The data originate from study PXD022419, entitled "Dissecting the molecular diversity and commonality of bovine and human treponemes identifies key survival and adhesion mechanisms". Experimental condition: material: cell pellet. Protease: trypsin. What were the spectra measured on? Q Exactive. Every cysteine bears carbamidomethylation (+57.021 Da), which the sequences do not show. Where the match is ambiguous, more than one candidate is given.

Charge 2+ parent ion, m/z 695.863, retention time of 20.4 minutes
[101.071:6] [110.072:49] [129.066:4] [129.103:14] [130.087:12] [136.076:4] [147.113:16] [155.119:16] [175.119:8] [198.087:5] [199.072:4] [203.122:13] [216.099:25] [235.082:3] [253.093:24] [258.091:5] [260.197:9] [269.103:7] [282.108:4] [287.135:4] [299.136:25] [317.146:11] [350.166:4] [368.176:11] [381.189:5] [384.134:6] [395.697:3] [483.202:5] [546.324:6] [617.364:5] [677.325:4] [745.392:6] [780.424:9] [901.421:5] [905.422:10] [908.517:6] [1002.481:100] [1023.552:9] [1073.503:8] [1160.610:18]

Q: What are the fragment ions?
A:
- Q immonium, 101.07
- H immonium, 110.07
- y1-H2O, 129.10
- y1-NH3, 130.09
- Y immonium, 136.08
- y1, 147.11
- a2, 203.12
- y2, 260.20
- internal-GTQ, 287.14
- b3-H2O, 350.17
- b3, 368.18
- internal-HDK, 381.19
- internal-MHD, 384.13
- b4, 483.20
- y5, 546.32
- y6, 617.36
- y7, 780.42
- y8, 908.52
- y9, 1023.55
- y10, 1160.61

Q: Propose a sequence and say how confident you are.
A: {"VMHDKYAGTQIK": "99%"}
Probable co-eluting peptide: TNTAPCNNQTLR (2+), giving y1 175.12, b2 216.10, b3 317.15, y6 745.39, y7 905.42, y8 1002.48